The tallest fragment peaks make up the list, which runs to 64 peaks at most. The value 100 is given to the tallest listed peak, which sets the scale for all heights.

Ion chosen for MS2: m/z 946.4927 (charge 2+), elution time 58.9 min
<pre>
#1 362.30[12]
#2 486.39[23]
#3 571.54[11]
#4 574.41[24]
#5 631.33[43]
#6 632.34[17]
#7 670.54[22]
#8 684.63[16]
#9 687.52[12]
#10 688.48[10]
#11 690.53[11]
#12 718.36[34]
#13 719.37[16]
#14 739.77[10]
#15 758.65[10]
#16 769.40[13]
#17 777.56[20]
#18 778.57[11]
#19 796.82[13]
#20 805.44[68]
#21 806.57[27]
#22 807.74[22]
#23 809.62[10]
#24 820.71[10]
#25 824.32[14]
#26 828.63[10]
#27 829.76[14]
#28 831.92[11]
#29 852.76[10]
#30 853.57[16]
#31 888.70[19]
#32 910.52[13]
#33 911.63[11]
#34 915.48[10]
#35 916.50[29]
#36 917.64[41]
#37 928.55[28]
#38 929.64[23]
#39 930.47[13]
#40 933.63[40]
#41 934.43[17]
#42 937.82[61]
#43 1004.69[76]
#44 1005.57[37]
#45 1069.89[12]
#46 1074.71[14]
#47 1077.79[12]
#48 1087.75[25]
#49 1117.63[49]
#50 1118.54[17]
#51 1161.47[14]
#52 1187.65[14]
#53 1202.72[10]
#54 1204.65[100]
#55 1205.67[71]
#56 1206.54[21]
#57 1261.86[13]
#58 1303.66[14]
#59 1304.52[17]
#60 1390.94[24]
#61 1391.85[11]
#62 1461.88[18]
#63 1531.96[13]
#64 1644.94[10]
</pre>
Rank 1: IFGIASVSLAQSSGPDNTK
ID confidence: 0.99
Also possible: -
Calculated monoisotopic mass: 1890.9687 Da; Error: +1.1 ppm; Cleavages seen: 13 of 18; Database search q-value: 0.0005; Organism: Drosophila melanogaster; Observed mass: 1890.971 Da; Order not shown by the fragments: I1-I4, P15-D16, T18-K19
Peak identities: 362.30 -> y3 | 571.54 -> b6-18 | 574.41 -> y5 | 631.33 -> y6 | 632.34 -> y6 M+1 | 670.54 -> b7-18 | 718.36 -> y7 | 719.37 -> y7 M+1 | 805.44 -> y8 | 806.57 -> y8 M+1 | 888.70 -> b9 | 915.48 -> y9-18 | 916.50 -> y9-17 | 933.63 -> y9 | 934.43 -> y9 M+1 | 937.82 -> p-18(2+) | 1004.69 -> y10 | 1005.57 -> y10 M+1 | 1087.75 -> b11 | 1117.63 -> y11 | 1118.54 -> y11 M+1 | 1187.65 -> y12-17 | 1204.65 -> y12 | 1205.67 -> y12 M+1 | 1261.86 -> b13 | 1303.66 -> y13 | 1390.94 -> y14 | 1391.85 -> y14 M+1 | 1461.88 -> y15 | 1644.94 -> b17

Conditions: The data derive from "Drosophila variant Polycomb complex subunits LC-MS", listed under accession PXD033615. The sample comes from Drosophila melanogaster. The sample: material: embryo nuclear extract; time: 12 to 24 h embryos; treatment: bait Ez and Jarid2 (split-tag); genotype: split-tag transgenic line; method: split-tag affinity purification. The digest was prepared with trypsin. Fragmentation method: CID. Fragment m/z values are accurate only to about 0.5.